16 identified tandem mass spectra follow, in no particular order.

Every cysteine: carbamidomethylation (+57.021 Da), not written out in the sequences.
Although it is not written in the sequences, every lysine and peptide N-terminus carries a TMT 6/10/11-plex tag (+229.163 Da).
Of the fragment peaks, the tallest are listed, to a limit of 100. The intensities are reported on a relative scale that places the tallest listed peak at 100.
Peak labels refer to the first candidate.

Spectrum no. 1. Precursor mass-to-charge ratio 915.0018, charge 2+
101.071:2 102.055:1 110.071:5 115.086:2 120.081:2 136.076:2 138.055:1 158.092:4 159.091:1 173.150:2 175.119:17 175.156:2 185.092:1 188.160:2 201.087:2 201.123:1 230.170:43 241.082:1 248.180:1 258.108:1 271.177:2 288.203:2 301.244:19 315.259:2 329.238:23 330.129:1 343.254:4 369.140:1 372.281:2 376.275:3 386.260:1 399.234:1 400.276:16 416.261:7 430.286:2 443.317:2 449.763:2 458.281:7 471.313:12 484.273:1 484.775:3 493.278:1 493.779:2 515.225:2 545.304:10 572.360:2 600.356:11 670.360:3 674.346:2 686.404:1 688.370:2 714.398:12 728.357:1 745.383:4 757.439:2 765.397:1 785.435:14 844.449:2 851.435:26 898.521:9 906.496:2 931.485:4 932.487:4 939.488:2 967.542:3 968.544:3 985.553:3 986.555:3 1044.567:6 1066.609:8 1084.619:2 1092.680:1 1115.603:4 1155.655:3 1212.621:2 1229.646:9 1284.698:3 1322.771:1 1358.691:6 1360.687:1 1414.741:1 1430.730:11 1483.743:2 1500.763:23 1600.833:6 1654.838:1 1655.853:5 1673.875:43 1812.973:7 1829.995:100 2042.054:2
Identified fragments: 175.12 [y1+]; 288.20 [y2+]; 416.26 [y3+]; 545.30 [y4+]; 674.35 [y5+]; 745.38 [y6+]; 844.45 [y7+]; 931.49 [y8+]; 1044.57 [y9+]; 1115.60 [y10+]; 1229.65 [y11+]; 1358.69 [y12+]; 1500.76 [y14+]; 329.24 [b1+]; 400.28 [b2+]; 471.31 [b3+]; 600.36 [b4+]; 714.40 [b5+]; 785.44 [b6+]; 898.52 [b7+]; 985.55 [b8+]; 1084.62 [b9+]; 1155.66 [b10+]; 1284.70 [b11+]; 158.09 [y1-NH3+]; 271.18 [y2-NH3+]; 399.23 [y3-NH3+]; 728.36 [y6-NH3+]; 1212.62 [y11-NH3+]; 1483.74 [y14-NH3+]; 967.54 [b8-H2O+]; 1066.61 [b9-H2O+]; 301.24 [a1+]; 372.28 [a2+]; 443.32 [a3+]; 572.36 [a4+]; 686.40 [a5+]; 757.44 [a6+]; 906.50 [precursor-NH3++]; 201.09 [internal AE]; 201.12 [internal LS]; 258.11 [internal EQ]; 330.13 [internal AEE]; 101.07 [imm Q]; 102.06 [imm E]; 230.17 [whole tag]; 932.49 [y8+ isotope]; 968.54 [b8-H2O+ isotope]; 986.56 [b8+ isotope]
Top hit: VAAENALSVAEEQIR
Estimated confidence: 0.99
Other candidates: nothing close

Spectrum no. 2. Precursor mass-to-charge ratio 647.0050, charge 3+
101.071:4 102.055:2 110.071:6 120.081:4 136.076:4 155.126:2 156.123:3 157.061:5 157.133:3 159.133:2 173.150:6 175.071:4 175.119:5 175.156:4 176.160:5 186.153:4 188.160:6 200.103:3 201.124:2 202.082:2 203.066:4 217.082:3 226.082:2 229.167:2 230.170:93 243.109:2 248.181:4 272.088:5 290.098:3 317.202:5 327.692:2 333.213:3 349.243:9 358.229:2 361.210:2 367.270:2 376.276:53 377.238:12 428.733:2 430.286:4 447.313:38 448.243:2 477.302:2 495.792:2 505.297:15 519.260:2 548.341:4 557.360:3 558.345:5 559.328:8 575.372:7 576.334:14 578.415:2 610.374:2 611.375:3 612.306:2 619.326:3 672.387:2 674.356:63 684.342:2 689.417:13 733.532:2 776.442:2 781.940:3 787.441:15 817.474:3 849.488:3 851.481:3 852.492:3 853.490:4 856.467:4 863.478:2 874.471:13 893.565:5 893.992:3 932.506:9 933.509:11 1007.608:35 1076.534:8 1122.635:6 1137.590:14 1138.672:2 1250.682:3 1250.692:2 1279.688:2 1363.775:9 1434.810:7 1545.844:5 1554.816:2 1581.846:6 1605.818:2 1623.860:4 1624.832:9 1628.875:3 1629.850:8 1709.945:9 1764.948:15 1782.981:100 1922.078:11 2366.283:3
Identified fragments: 376.28 [y1+]; 447.31 [y2+]; 575.37 [y3+]; 689.42 [y4+]; 776.44 [y5+]; 863.48 [y6+]; 317.20 [b1+]; 430.29 [b2+]; 559.33 [b3+]; 674.36 [b4+]; 787.44 [b5+]; 874.47 [b6+]; 1076.53 [b8+]; 557.36 [y3-H2O+]; 558.35 [y3-NH3+]; 672.39 [y4-NH3+]; 856.47 [b6-H2O+]; 272.09 [internal SSD-H2O]; 290.10 [internal SSD]; 101.07 [imm Q]; 102.06 [imm E]; 230.17 [whole tag]
Top hit: SLEDISSDSSNQAK
Estimated confidence: 0.99
Other candidates: nothing close

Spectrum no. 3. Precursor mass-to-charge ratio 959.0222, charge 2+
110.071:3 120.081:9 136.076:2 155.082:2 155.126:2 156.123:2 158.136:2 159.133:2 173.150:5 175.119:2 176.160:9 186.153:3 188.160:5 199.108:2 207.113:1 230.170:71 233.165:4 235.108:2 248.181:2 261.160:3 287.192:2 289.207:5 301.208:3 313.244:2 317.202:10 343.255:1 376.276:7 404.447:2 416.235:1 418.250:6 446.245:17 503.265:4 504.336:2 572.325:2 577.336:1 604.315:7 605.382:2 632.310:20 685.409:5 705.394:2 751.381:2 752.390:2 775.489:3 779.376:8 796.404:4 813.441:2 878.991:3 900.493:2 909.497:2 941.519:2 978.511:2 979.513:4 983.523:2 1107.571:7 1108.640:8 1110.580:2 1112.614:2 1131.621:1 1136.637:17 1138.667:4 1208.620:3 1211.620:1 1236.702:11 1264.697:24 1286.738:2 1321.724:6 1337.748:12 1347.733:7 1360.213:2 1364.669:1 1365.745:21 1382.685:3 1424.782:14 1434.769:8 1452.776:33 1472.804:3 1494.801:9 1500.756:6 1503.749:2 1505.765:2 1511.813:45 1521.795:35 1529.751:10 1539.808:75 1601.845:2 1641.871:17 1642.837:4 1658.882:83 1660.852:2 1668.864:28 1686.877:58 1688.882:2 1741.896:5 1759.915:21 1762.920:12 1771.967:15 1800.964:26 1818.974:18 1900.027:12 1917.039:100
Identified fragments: 1138.67 [y8+]; 317.20 [b1+]; 446.25 [b2+]; 503.27 [b3+]; 632.31 [b4+]; 779.38 [b5+]; 1136.64 [b6+]; 1264.70 [b7+]; 1365.75 [b8+]; 1452.78 [b9+]; 1539.81 [b10+]; 1686.88 [b11+]; 1347.73 [b8-H2O+]; 1434.77 [b9-H2O+]; 1521.80 [b10-H2O+]; 1668.86 [b11-H2O+]; 289.21 [a1+]; 418.25 [a2+]; 604.32 [a4+]; 751.38 [a5+]; 1108.64 [a6+]; 1236.70 [a7+]; 1337.75 [a8+]; 1424.78 [a9+]; 1511.81 [a10+]; 1658.88 [a11+]; 1917.04 [precursor+]; 120.08 [imm F]; 230.17 [whole tag]
Top hit: SEGEFKQTSSFLV
Estimated confidence: 0.99
Other candidates: nothing close

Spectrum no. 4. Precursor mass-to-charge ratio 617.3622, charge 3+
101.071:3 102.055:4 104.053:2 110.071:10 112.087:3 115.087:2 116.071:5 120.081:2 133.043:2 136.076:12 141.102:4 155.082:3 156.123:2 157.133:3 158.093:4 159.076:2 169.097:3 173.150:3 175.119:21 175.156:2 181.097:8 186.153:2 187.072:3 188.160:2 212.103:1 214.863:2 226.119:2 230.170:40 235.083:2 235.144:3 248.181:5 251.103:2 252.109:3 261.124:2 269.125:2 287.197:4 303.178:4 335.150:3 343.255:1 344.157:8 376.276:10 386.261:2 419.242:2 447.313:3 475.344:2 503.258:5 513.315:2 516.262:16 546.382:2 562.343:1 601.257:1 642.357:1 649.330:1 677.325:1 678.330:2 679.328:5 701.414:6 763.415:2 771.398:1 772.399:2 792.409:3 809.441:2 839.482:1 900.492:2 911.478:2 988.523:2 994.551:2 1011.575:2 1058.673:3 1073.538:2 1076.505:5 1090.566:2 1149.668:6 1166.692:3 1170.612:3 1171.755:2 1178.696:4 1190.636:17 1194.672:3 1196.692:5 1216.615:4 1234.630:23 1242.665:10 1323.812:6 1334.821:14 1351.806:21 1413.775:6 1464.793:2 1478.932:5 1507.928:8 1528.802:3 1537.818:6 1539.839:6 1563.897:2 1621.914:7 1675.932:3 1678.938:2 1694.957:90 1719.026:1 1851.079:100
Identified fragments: 344.16 [y5+]; 701.41 [y6+]; 1058.67 [y7+]; 1171.76 [y8+]; 1334.82 [y9+]; 1563.90 [y12+]; 516.26 [b4+]; 679.33 [b5+]; 792.41 [b6+]; 1149.67 [b7+]; 136.08 [imm Y]; 230.17 [whole tag]
Top hit: GGGDYLKKPGGGG
Estimated confidence: 0.90
Other candidates: nothing close

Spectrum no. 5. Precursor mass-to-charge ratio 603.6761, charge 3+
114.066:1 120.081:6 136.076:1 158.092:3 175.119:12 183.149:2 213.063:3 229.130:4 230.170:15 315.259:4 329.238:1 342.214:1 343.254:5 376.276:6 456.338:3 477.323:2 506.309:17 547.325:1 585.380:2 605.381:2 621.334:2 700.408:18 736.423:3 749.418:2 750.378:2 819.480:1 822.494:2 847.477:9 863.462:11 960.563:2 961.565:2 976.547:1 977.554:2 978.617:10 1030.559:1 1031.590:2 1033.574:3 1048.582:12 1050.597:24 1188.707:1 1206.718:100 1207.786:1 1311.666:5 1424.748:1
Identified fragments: 376.28 [y1+]; 477.32 [y2+]; 605.38 [y3+]; 736.42 [y4+]; 329.24 [b1+]; 749.42 [b4+]; 863.46 [b5+]; 120.08 [imm F]; 230.17 [whole tag]
Top hit: VWSFNPIMQTK
Estimated confidence: 0.90
Other candidates: nothing close

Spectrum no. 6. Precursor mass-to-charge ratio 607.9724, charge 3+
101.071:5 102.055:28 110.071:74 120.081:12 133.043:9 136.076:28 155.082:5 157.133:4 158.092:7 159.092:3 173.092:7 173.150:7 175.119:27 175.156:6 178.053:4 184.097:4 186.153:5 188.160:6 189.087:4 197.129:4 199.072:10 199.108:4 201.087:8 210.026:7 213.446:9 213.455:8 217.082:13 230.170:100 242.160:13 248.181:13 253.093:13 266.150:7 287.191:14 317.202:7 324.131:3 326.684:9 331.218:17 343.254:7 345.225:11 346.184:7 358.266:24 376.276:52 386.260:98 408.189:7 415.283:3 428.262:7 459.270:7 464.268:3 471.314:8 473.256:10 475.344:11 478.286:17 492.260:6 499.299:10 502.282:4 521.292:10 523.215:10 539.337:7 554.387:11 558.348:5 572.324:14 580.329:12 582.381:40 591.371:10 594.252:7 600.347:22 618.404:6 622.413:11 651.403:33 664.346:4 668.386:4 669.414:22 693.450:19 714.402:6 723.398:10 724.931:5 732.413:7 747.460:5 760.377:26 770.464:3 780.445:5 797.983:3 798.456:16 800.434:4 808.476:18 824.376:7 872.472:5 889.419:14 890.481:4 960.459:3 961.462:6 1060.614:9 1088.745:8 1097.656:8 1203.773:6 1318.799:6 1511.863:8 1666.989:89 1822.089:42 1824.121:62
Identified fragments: 175.12 [y1+]; 345.23 [y3+]; 492.26 [y4+]; 664.35 [y6+]; 824.38 [y7+]; 287.19 [b1+]; 386.26 [b2+]; 582.38 [b4+]; 669.41 [b5+]; 798.46 [b6+]; 158.09 [y1-NH3+]; 428.26 [y4-CH4SO+]; 499.30 [y5-CH4SO+]; 600.35 [y6-CH4SO+]; 760.38 [y7-CH4SO+]; 889.42 [y8-CH4SO+]; 960.46 [y9-CH4SO+]; 651.40 [b5-H2O+]; 780.45 [b6-H2O+]; 358.27 [a2+]; 554.39 [a4+]; 770.46 [a6+]; 102.06 [imm E]; 133.04 [imm C(cam)]; 230.17 [whole tag]
Top hit: GVPVSEAECTAM(ox)GLR
Estimated confidence: 0.99
Other candidates: nothing close

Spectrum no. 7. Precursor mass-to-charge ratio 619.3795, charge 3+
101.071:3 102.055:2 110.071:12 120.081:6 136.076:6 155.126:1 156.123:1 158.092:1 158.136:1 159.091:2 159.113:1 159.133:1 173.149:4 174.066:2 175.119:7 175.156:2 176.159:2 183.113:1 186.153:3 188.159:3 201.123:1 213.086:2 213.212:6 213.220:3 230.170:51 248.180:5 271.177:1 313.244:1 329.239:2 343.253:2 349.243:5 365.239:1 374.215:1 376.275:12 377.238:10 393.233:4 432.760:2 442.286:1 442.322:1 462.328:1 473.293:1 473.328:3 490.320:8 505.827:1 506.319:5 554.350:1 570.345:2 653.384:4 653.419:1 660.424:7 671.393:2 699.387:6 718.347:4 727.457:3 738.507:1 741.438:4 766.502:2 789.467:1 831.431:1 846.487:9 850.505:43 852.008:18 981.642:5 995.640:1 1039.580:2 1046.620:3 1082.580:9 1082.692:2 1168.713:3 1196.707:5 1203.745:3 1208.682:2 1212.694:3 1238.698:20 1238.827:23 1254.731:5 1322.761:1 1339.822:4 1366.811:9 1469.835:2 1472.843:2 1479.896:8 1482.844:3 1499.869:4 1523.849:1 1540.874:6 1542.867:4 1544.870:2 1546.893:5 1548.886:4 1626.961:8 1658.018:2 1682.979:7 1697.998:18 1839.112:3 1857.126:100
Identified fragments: 376.28 [y1+]; 660.42 [y4+]; 789.47 [y5+]; 846.49 [y6+]; 1203.75 [y7+]; 1479.90 [y9+]; 377.24 [b1+]; 490.32 [b2+]; 653.38 [b3+]; 505.83 [b4++]; 1196.71 [b6+]; 1366.81 [b8+]; 473.29 [y2-NH3+]; 349.24 [a1+]; 462.33 [a2+]; 1168.71 [a6+]; 102.06 [imm E]; 120.08 [imm F]; 136.08 [imm Y]; 230.17 [whole tag]
Top hit: FLYKGEGLNK
Estimated confidence: 0.99
Other candidates: nothing close

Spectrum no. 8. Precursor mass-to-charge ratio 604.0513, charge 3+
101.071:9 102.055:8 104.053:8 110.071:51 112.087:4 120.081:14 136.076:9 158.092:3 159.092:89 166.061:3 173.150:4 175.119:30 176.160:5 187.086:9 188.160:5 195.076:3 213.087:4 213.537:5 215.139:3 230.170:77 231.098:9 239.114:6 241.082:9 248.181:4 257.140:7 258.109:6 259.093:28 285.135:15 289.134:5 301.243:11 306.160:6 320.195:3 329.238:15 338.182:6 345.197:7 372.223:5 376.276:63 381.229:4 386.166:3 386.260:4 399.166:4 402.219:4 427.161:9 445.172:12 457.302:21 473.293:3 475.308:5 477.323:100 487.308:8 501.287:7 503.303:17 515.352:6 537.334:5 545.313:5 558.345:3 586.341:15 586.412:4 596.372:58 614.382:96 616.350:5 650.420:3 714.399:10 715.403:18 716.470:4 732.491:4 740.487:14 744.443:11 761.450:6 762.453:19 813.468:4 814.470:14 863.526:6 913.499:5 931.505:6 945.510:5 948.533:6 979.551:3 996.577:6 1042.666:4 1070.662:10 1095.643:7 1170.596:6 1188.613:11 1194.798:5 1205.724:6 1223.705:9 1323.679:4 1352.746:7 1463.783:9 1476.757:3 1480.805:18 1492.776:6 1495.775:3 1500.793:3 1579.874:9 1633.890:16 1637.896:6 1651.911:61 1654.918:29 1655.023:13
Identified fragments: 376.28 [y1+]; 586.41 [y3+]; 740.49 [y5+]; 1194.80 [y7+]; 345.20 [b1+]; 545.31 [b3+]; 616.35 [b4+]; 1070.66 [b6+]; 1042.67 [a6+]; 230.17 [whole tag]
Top hit: DISAPKPGPLK
Estimated confidence: 0.90
Other candidates: nothing close

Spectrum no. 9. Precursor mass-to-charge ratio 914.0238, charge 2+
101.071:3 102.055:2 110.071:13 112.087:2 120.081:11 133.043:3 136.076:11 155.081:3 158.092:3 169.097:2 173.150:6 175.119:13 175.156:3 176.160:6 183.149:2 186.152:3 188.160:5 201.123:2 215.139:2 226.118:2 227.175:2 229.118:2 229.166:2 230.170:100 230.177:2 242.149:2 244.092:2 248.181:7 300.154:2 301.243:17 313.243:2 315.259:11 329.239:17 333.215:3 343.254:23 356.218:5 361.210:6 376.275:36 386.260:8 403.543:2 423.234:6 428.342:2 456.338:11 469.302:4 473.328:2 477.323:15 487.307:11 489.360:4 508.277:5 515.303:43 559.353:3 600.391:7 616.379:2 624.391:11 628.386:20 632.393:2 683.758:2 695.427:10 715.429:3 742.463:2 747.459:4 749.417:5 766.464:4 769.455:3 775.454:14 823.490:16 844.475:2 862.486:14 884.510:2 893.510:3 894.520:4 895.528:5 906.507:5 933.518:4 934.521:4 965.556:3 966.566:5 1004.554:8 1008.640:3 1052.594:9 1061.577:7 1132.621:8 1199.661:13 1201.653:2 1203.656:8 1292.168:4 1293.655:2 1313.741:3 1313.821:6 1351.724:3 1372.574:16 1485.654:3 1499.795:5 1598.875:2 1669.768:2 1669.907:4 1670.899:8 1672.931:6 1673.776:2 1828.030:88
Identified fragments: 376.28 [y1+]; 477.32 [y2+]; 624.39 [y3+]; 695.43 [y4+]; 766.46 [y5+]; 823.49 [y6+]; 894.52 [y7+]; 965.56 [y8+]; 1052.59 [y9+]; 1199.66 [y10+]; 329.24 [b1+]; 386.26 [b2+]; 515.30 [b3+]; 628.39 [b4+]; 775.45 [b5+]; 862.49 [b6+]; 933.52 [b7+]; 1004.55 [b8+]; 1061.58 [b9+]; 1132.62 [b10+]; 1203.66 [b11+]; 844.48 [b6-H2O+]; 301.24 [a1+]; 487.31 [a3+]; 600.39 [a4+]; 747.46 [a5+]; 300.15 [internal GEI]; 102.06 [imm E]; 120.08 [imm F]; 230.17 [whole tag]; 895.53 [y7+ isotope]; 934.52 [b7+ isotope]
Top hit: VGEIFSAAGAAFTK
Estimated confidence: 0.99
Other candidates: nothing close

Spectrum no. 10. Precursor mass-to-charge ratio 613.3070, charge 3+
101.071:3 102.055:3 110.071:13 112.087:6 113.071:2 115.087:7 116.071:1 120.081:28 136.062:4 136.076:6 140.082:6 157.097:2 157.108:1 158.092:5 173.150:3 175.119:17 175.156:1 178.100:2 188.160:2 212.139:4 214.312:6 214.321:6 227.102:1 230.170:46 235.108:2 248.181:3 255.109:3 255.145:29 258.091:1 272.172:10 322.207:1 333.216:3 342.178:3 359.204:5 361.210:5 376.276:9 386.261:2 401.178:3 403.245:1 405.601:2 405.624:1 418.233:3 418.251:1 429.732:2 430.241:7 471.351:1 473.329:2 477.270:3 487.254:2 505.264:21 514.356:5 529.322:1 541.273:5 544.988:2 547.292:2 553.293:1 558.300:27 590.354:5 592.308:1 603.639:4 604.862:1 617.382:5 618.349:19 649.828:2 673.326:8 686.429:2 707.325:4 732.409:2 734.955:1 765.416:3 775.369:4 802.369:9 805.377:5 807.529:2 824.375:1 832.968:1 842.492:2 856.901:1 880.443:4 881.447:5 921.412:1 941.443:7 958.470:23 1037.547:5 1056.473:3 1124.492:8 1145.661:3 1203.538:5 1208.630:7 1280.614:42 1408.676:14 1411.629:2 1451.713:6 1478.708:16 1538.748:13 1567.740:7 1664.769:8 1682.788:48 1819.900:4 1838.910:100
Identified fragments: 175.12 [y1+]; 272.17 [y2+]; 359.20 [y3+]; 430.24 [y4+]; 558.30 [y5+]; 673.33 [y6+]; 802.37 [y7+]; 958.47 [y8+]; 361.21 [b1+]; 418.23 [b2+]; 505.26 [b3+]; 618.35 [b4+]; 765.42 [b5+]; 880.44 [b6+]; 1280.61 [b9+]; 1408.68 [b10+]; 157.11 [y1-H2O+]; 158.09 [y1-NH3+]; 255.15 [y2-NH3+]; 342.18 [y3-NH3+]; 541.27 [y5-NH3+]; 941.44 [y8-NH3+]; 1056.47 [y9-NH3+]; 1203.54 [y10-NH3+]; 487.25 [b3-H2O+]; 333.22 [a1+]; 477.27 [a3+]; 590.35 [a4+]; 401.18 [internal DRE]; 101.07 [imm Q]; 102.06 [imm E]; 112.09 [imm R-NH3]; 120.08 [imm F]; 230.17 [whole tag]
Top hit: MGSIFDREDQASPR
Estimated confidence: 0.99
Other candidates: nothing close

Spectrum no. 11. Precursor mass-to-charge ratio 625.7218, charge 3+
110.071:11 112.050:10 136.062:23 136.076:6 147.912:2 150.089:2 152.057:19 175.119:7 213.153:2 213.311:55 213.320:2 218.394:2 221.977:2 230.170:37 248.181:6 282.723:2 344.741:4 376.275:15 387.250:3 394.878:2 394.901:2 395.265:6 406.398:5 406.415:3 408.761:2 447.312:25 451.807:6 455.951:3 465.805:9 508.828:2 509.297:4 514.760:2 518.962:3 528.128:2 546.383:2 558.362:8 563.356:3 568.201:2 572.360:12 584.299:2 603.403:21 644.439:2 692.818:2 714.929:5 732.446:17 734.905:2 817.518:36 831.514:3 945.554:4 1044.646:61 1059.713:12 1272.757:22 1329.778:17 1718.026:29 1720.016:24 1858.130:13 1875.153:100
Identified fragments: 376.28 [y1+]; 447.31 [y2+]; 546.38 [y3+]; 603.40 [y4+]; 732.45 [y5+]; 831.51 [y6+]; 945.55 [y7+]; 344.74 [b2++]; 817.52 [b3+]; 465.81 [b4++]; 1044.65 [b5+]; 572.36 [b6++]; 1272.76 [b7+]; 1329.78 [b8+]; 714.93 [b9++]; 563.36 [b6-H2O++]; 1875.15 [precursor+]; 230.17 [whole tag]
Top hit: KTEINVEGVAK
Estimated confidence: 0.99
Other candidates: nothing close

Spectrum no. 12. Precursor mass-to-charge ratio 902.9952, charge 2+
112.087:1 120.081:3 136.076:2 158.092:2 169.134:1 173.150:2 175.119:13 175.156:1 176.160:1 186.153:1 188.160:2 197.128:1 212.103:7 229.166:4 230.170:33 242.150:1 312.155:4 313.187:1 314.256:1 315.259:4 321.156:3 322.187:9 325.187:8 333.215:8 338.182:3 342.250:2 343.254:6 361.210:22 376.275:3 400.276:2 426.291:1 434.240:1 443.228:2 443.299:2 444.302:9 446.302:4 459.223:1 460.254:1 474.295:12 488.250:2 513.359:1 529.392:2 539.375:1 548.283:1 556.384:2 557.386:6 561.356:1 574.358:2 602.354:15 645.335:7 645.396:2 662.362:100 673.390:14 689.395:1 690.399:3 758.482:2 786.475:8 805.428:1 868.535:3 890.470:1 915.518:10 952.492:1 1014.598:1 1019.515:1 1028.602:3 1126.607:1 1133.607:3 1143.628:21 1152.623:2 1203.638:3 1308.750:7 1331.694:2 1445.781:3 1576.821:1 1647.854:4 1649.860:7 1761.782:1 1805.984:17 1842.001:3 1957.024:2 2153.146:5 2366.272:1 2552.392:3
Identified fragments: 175.12 [y1+]; 338.18 [y2+]; 662.36 [y5+]; 890.47 [y7+]; 1019.52 [y8+]; 1203.64 [y10+]; 1331.69 [y11+]; 361.21 [b1+]; 474.30 [b2+]; 602.35 [b3+]; 673.39 [b4+]; 786.48 [b5+]; 915.52 [b6+]; 1028.60 [b7+]; 1143.63 [b8+]; 158.09 [y1-NH3+]; 321.16 [y2-NH3+]; 434.24 [y3-NH3+]; 548.28 [y4-NH3+]; 645.34 [y5-NH3+]; 1126.61 [b8-NH3+]; 333.22 [a1+]; 446.30 [a2+]; 574.36 [a3+]; 645.40 [a4+]; 758.48 [a5+]; 212.10 [internal PN]; 242.15 [internal IQ]; 313.19 [internal IQA]; 325.19 [internal PNL]; 488.25 [internal PNLY]; 112.09 [imm R-NH3]; 136.08 [imm Y]; 230.17 [whole tag]
Top hit: MIQALELDPNLYR
Estimated confidence: 0.99
Other candidates: nothing close

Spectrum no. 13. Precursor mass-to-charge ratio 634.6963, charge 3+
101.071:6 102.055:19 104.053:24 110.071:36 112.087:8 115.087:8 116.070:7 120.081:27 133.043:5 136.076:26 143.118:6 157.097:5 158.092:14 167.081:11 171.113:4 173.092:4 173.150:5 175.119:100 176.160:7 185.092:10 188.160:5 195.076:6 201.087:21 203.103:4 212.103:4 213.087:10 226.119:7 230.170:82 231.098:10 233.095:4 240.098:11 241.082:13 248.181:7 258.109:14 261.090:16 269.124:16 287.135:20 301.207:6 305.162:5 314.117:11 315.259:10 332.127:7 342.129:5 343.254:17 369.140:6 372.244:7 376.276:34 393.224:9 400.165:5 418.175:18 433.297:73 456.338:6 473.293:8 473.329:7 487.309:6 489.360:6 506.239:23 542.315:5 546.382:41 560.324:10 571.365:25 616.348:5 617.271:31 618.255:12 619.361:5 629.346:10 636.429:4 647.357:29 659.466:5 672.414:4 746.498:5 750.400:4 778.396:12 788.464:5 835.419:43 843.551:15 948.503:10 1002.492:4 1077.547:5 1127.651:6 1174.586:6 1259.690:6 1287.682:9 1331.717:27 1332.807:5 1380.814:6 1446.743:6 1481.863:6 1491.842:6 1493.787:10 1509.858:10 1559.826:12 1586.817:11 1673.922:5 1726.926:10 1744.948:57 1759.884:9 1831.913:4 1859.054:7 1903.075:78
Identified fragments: 175.12 [y1+]; 393.22 [y3+]; 1331.72 [y9+]; 1446.74 [y10+]; 1559.83 [y11+]; 343.25 [b1+]; 456.34 [b2+]; 571.37 [b3+]; 672.41 [b4+]; 1380.81 [b8+]; 1509.86 [b9+]; 158.09 [y1-NH3+]; 305.16 [y2-NH3+]; 1491.84 [b9-H2O+]; 315.26 [a1+]; 1481.86 [a9+]; 102.06 [imm E]; 112.09 [imm R-NH3]; 120.08 [imm F]; 136.08 [imm Y]; 230.17 [whole tag]
Top hit: LLDTSTYKEAFR
Estimated confidence: 0.99
Other candidates: nothing close

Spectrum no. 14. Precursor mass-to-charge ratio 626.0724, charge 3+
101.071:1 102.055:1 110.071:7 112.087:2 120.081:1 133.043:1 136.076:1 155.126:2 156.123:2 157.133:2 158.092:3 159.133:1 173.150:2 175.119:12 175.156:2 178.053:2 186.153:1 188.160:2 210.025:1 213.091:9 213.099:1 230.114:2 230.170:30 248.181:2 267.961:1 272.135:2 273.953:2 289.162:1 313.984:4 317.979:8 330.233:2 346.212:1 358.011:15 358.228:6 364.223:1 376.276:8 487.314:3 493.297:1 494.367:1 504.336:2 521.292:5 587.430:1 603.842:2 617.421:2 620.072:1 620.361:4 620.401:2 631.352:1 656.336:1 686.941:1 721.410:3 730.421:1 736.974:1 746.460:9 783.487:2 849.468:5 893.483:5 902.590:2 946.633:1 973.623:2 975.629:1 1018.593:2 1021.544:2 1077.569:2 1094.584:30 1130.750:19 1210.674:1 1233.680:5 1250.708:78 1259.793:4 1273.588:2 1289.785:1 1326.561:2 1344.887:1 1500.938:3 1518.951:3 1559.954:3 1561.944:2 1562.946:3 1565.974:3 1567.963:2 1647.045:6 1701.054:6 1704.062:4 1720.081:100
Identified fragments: 376.28 [y1+]; 504.34 [y2+]; 617.42 [y3+]; 746.46 [y4+]; 1289.79 [y7+]; 587.43 [b1+]; 1130.75 [b4+]; 1259.79 [b5+]; 686.94 [b6++]; 1500.94 [b7+]; 487.31 [y2-NH3+]; 620.07 [precursor-H2O+++]; 620.40 [precursor-NH3+++]; 101.07 [imm Q]; 102.06 [imm E]; 230.17 [whole tag]
Top hit: KKADELQK
Estimated confidence: 0.90
Other candidates: nothing close

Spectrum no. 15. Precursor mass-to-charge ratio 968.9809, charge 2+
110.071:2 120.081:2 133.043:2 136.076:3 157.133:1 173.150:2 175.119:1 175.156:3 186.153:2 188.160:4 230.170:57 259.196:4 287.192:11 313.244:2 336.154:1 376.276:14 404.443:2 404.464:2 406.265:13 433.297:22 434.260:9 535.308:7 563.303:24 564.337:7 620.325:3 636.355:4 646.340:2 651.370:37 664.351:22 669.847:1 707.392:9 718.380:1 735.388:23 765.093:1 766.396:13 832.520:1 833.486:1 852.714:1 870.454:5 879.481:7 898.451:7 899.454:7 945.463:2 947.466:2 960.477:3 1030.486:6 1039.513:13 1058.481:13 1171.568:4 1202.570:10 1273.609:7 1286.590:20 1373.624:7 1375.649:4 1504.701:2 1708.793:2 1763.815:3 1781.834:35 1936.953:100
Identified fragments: 376.28 [y1+]; 433.30 [y2+]; 564.34 [y3+]; 651.37 [y4+]; 766.40 [y5+]; 879.48 [y6+]; 1039.51 [y7+]; 1202.57 [y8+]; 1273.61 [y9+]; 287.19 [b1+]; 434.26 [b2+]; 563.30 [b3+]; 664.35 [b4+]; 735.39 [b5+]; 898.45 [b6+]; 1058.48 [b7+]; 1171.57 [b8+]; 1286.59 [b9+]; 1373.62 [b10+]; 646.34 [b4-H2O+]; 259.20 [a1+]; 406.27 [a2+]; 535.31 [a3+]; 636.36 [a4+]; 707.39 [a5+]; 870.45 [a6+]; 1030.49 [a7+]; 960.48 [precursor-NH3++]; 1936.95 [precursor+]; 336.15 [internal TAY]; 120.08 [imm F]; 133.04 [imm C(cam)]; 136.08 [imm Y]; 230.17 [whole tag]; 899.45 [b6+ isotope]
Top hit: GFETAYCIDSMGK
Estimated confidence: 0.99
Other candidates: nothing close

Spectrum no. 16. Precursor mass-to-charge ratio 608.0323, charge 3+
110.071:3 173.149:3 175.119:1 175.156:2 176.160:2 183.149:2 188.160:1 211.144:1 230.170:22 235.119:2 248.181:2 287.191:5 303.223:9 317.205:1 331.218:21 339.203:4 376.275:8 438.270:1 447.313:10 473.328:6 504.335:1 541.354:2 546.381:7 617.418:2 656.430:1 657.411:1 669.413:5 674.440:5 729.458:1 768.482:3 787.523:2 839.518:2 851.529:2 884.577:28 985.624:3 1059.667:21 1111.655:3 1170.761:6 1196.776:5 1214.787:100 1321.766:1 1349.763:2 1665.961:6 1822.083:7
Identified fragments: 376.28 [y1+]; 473.33 [y2+]; 1111.66 [b5+]; 1349.76 [b7+]; 1321.77 [a7+]; 1822.08 [precursor+]; 110.07 [imm H]; 230.17 [whole tag]
Top hit: VYFKDTHPK
Estimated confidence: 0.90
Other candidates: nothing close

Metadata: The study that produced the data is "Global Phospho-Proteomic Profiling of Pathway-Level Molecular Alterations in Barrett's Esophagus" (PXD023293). Source species: Homo sapiens. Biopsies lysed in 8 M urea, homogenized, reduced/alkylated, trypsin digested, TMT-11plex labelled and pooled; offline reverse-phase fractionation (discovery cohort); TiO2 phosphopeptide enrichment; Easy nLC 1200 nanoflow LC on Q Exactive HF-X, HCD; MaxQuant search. Cleavage enzyme: trypsin. Spectra were acquired on Q Exactive HF-X. Fragment peaks have been charge-reduced to 1+ wherever their charge could be determined.